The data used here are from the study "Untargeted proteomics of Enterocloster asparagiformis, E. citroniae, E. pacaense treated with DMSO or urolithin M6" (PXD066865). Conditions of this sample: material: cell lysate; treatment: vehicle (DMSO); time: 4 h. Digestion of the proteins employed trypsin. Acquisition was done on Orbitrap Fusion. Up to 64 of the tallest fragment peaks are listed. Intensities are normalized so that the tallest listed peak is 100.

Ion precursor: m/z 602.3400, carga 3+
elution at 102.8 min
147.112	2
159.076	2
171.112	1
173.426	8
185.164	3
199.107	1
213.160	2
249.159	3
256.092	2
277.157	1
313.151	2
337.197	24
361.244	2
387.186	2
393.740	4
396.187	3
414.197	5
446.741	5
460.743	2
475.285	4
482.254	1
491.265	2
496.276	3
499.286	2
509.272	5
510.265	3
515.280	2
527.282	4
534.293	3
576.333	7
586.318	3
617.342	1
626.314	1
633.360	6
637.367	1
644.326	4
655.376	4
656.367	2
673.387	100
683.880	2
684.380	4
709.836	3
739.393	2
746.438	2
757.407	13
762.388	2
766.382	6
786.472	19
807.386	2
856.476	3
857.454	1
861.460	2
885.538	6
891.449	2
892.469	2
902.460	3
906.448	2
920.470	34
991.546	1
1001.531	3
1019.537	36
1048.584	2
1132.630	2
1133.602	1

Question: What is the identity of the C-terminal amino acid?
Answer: The residue is lysine (K).

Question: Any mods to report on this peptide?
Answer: Negative.

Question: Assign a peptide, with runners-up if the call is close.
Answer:
* ASDLKELYVLPTNTLK | 0.99

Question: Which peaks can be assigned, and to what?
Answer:
147.112 y_1
159.076 b_2
171.112 internal PT-CO
185.164 internal VL-CO
199.107 internal PT
213.160 internal VL
256.092 b_3-H2O
313.151 internal PTN
337.197 y_6++
361.244 y_3
387.186 b_4
393.740 y_7++
414.197 internal PTNT
460.743 b_8++
475.285 y_4
515.280 b_5
527.282 internal PTNTL
534.293 internal KELY
576.333 y_5
626.314 b_6-H2O
644.326 b_6
655.376 y_6-H2O
673.387 y_6
739.393 b_7-H2O
757.407 b_7
786.472 y_7
885.538 y_8
902.460 b_8-H2O
920.470 b_8
991.546 a_9
1001.531 b_9-H2O
1019.537 b_9
1132.630 b_10